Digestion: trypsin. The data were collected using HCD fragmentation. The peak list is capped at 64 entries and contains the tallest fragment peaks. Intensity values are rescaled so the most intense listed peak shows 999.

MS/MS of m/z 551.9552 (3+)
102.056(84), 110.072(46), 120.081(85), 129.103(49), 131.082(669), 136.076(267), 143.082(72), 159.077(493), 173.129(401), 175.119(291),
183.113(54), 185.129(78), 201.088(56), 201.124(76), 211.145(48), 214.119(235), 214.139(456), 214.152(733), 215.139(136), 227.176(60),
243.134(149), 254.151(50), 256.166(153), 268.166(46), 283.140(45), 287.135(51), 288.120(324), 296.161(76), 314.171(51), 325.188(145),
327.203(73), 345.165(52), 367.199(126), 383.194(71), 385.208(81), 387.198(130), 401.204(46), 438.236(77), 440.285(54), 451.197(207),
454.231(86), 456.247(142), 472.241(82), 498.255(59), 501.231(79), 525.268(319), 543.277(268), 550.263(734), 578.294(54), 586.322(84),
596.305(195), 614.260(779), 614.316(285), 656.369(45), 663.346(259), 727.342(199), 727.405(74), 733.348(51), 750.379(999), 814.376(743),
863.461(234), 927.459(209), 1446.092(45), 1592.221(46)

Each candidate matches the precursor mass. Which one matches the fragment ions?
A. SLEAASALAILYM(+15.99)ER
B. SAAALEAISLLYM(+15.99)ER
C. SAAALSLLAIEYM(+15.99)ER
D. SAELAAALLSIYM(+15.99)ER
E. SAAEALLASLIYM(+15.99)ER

Answer: D (SAELAAALLSIYM(+15.99)ER).

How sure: very strong, 99%
Fragment assignments:
175.119 y1 +R
451.197 y3 +M(+15.99)E
614.260 y4 +Y
727.342 y5 +I
814.376 y6 +S
927.459 y7 +L
159.077 b2 +SA
288.120 b3 +E
401.204 b4 +L
472.241 b5 +A
543.277 b6 +A
614.316 b7 +A
727.405 b8 +L
287.135 y2-NH3
387.198 y3-CH4SO
550.263 y4-CH4SO
663.346 y5-CH4SO
750.379 y6-CH4SO
863.461 y7-CH4SO
383.194 b4-H2O
454.231 b5-H2O
525.268 b6-H2O
596.305 b7-H2O
131.082 a2
586.322 a7
143.082 internal-AA
173.129 internal-LS-CO
183.113 internal-LS-H2O
185.129 internal-LA
201.088 internal-AE
201.124 internal-LS
214.119 internal-AAA
215.139 internal-EL-CO
227.176 internal-LL
243.134 internal-EL
256.166 internal-LAA
296.161 internal-AEL-H2O
314.171 internal-AEL
327.203 internal-LAAA
385.208 internal-AELA
102.056 Imm-E
136.076 Imm-Y